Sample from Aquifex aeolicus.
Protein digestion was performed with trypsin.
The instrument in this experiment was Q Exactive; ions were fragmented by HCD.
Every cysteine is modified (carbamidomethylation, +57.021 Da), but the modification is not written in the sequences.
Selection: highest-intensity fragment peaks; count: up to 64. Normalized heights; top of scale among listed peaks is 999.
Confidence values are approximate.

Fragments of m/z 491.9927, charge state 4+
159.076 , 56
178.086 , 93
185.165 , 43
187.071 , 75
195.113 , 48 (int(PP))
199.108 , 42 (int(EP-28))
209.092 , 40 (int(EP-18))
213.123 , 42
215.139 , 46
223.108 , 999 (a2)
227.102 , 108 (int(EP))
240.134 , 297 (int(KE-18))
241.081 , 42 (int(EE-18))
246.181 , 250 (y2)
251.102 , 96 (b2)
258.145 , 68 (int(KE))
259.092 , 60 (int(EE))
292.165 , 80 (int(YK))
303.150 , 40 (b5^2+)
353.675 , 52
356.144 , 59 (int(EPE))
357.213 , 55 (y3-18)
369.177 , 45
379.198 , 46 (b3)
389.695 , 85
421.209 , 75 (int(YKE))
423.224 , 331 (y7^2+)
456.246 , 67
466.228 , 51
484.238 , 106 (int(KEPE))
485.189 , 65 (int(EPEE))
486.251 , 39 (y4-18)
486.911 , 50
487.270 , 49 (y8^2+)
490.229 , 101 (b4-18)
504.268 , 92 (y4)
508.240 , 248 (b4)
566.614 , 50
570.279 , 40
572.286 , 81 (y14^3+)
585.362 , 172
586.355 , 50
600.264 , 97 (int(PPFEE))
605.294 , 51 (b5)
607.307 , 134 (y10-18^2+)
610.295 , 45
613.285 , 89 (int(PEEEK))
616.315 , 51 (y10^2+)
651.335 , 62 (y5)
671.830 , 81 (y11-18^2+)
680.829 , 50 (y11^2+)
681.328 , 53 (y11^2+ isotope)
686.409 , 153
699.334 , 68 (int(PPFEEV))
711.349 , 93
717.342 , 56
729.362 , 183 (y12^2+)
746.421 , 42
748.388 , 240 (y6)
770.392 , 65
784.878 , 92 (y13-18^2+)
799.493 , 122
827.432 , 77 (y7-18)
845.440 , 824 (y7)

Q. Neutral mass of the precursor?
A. A neutral mass of 1963.942 Da follows from (m/z − 1.00728) × 4.

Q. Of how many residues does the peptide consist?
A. 16 residues in total.

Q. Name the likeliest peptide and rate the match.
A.
- SYKEPEEEKPPFEEVK [0.99]

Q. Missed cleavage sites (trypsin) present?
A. The sequence shows 1: after K3.